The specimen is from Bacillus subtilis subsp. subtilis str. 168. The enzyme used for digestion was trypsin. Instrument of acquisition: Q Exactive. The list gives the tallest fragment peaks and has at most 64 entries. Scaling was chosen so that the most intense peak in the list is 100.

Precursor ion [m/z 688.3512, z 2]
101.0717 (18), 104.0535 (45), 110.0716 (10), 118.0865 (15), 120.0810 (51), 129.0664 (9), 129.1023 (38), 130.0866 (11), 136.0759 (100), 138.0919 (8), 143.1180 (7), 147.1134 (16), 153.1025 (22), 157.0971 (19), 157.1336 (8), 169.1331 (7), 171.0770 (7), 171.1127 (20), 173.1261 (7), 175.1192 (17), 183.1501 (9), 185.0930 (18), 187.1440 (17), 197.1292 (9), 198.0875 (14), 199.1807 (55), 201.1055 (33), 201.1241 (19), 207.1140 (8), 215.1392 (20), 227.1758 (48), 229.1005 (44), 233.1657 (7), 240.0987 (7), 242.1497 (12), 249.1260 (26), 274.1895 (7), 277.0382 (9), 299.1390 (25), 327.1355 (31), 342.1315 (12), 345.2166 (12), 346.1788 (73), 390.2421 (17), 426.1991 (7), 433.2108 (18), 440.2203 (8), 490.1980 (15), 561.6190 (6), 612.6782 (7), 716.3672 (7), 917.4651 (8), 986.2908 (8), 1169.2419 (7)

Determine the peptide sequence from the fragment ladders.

The precursor's neutral mass is 1374.688 Da, given m/z 688.3512 and charge 2+.

Starting from water plus a proton (19.018), the y series reads from the C-terminus:
y1 118.0865: +99.0687 = V
y2 249.1260: +131.0395 = M
y3 346.1788: +97.0528 = P
y4 433.2108: +87.0320 = S
End of the y ladder to MH+: 942.48 = an unread stretch

Reading from the N-terminal end, the b series starts at a proton (1.007):
b2 227.1758: +226.1685 = perhaps L/I + L/I
b3 390.2421: +163.0663 = Y
b5 716.3672: +326.1251 = perhaps Y + Y

Given the precursor mass, the b ion at 716.3672 and the y ion at 433.2108 break bonds that are 227.12 apart: a gap consistent with A + R, or L/I + N, or Q + V

These steps get as far as <226.1685>Y<326.1251><227.12>SPMV, leaving the gaps open.

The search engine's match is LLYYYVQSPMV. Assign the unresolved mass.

- LL: calculated 226.168, observed 226.1685
- YY: calculated 326.127, observed 326.1251
- VQ: calculated 227.127, observed 227.12
Peptide mass: 1374.689 Da (calculated).

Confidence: very high
Peak annotations: 136.0759 [Imm-Y], 346.1788 [y3], 199.1807 [a2], 227.1758 [b2], 104.0535 [Imm-M], 249.1260 [y2], 101.0717 [Imm-Q], 433.2108 [y4], 390.2421 [b3], 490.1980 [int(YYY)], 118.0865 [y1], 440.2203 [int(LYY)], 716.3672 [b5]